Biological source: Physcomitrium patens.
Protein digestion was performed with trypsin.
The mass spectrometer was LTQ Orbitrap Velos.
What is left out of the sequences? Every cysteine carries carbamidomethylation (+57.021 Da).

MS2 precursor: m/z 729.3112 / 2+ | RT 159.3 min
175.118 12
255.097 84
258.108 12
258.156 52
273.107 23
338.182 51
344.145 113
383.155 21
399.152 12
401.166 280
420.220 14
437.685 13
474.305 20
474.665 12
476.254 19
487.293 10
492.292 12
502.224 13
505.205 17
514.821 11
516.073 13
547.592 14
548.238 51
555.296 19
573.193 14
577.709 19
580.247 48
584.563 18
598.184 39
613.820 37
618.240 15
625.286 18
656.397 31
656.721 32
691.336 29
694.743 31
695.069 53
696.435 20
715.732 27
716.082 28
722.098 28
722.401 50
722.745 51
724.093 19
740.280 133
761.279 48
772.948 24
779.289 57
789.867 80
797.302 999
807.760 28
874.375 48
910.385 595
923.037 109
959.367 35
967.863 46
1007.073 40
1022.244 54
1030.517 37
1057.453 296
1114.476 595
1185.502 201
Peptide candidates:
- [+42.0106]-TEAGFLGCCGSTR: very high
Elemental formula: C58H92N18O22S2
Matched intensity: 73%
Cleavages seen: 9 of 12
From protein: Transthyretin/hydroxyisourate hydrolase domain-containing protein (LOC112280809, A0A7I4DU75)
Taxon: Physcomitrium patens
Identified fragments: 175.118 y1, 255.097 b2-18, 258.108 internal EAG, 258.156 y2-18, 273.107 b2, 344.145 b3, 383.155 b4-18, 399.152 y7^2, 401.166 b4, 420.220 y4, 548.238 b5, 580.247 y5, 740.280 y6, 779.289 y7-18, 797.302 y7, 910.385 y8, 1057.453 y9, 1114.476 y10, 1185.502 y11